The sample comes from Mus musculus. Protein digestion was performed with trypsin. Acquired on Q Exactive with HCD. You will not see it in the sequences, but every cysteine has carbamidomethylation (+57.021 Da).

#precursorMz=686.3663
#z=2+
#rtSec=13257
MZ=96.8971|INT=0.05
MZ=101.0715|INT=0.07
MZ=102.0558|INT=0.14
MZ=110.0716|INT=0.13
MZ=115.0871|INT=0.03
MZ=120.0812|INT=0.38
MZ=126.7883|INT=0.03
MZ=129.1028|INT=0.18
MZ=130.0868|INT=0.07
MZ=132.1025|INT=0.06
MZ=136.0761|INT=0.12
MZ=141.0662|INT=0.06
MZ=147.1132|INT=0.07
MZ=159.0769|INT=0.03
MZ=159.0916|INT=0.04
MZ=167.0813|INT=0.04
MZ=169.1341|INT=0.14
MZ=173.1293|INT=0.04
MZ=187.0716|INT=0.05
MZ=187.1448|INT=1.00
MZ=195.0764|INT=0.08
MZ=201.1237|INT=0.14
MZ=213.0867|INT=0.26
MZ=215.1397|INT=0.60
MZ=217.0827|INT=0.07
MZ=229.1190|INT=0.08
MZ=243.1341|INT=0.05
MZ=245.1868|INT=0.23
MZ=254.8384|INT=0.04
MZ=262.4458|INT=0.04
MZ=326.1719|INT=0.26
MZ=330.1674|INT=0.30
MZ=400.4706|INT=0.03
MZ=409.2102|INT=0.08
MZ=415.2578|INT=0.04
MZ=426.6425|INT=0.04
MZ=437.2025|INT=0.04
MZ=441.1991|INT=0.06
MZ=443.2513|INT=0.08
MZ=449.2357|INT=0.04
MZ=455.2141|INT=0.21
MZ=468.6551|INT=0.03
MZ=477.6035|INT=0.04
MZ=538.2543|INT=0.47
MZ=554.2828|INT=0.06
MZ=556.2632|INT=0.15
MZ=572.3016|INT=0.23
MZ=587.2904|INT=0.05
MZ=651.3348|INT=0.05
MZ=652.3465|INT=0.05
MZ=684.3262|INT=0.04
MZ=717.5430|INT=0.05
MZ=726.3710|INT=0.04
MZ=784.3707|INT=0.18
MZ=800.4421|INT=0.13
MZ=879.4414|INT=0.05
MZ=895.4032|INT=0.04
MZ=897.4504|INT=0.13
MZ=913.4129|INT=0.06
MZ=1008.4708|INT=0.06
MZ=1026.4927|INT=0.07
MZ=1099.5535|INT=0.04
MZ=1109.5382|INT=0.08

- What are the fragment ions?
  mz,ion
102.0558,immonium E
132.1025,y1
187.1448,a2
201.1237,int(ID-28)
213.0867,int(PD)
215.1397,b2
229.1190,int(ID)
243.1341,int(IE)
245.1868,y2
326.1719,int(PDI)
330.1674,b3
415.2578,a4
443.2513,b4
455.2141,int(DIEP)
554.2828,b5-18
556.2632,int(PDIET)
651.3348,b6-18
784.3707,b7
800.4421,y7
879.4414,b8-18
897.4504,b8
1026.4927,b9
1109.5382,b10-18

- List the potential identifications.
  TIDIEPDIETLL, probability 99%